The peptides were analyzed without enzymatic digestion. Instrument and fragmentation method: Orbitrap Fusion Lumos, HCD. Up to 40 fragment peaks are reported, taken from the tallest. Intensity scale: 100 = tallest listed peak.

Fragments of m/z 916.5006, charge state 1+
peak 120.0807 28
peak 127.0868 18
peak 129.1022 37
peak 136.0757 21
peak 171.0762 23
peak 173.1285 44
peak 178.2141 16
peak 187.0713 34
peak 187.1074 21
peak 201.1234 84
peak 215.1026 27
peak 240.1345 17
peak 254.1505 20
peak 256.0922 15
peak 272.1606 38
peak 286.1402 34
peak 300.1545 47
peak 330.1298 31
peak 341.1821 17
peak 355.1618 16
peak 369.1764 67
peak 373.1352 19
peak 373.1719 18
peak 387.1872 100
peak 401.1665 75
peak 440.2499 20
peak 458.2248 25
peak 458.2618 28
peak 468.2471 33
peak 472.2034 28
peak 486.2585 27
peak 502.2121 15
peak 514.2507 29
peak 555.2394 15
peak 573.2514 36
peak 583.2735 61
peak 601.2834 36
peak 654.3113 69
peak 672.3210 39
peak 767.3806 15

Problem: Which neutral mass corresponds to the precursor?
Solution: 915.493 Da, where the mass equals 1 times (m/z − 1.00728).

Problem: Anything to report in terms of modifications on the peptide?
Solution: No reportable modification.

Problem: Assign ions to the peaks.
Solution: 201.1234: b2; 272.1606: b3; 387.1872: b4; 486.2585: b5; 601.2834: b6; 672.3210: b7; 369.1764: b4-H2O; 468.2471: b5-H2O; 583.2735: b6-H2O; 654.3113: b7-H2O; 173.1285: a2; 458.2618: a5; 187.0713: internal-AD; 187.1074: internal-DV-CO; 215.1026: internal-DV; 286.1402: internal-ADV; 300.1545: internal-LAD; 330.1298: internal-DVD; 401.1665: internal-ADVD

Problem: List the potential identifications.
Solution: SLADVDAIL
How sure: very high, 99%

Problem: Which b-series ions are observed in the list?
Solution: b2, b3, b4, b5, b6 and b7.

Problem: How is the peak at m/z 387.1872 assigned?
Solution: Assignment for m/z 387.1872: b4, i.e. the first 4 residues (SLAD), charge 1+.

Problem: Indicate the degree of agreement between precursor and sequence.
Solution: Taking 916.4986 as the calculated m/z, the error equals +2.2 ppm.

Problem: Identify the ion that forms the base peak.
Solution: That peak, m/z 387.1872, is b4: the first 4 residues (SLAD), charge 1+.